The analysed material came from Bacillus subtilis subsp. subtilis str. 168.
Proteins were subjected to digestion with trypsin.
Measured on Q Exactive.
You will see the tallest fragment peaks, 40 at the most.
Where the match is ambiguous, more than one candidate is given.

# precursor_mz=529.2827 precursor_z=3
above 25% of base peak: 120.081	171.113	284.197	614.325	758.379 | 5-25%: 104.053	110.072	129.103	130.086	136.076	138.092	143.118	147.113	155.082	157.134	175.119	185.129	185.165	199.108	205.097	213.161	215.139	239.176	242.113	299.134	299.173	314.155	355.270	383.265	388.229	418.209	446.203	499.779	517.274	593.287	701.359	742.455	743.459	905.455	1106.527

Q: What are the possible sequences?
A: VAIVPGSGFGSPENVR - near certain, 99%

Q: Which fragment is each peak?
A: 175.12 (y1), 388.23 (y3), 517.27 (y4), 614.33 (y5), 701.36 (y6), 758.38 (y7), 905.46 (y8), 1106.53 (y11), 171.11 (b2), 284.20 (b3), 383.27 (b4), 593.29 (y12-H2O^2), 143.12 (a2), 355.27 (a4), 155.08 (PG internal), 157.13 (AI-CO internal), 185.13 (AI internal), 185.17 (IV-CO internal), 205.10 (GF internal), 213.16 (IV internal), 242.11 (PGS internal), 299.13 (PGSG internal), 446.20 (PGSGF internal), 120.08 (immonium F)

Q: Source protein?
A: Aspartate aminotransferase (aspB, P53001), residues 353 to 368.

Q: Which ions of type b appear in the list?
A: b2, b3 and b4.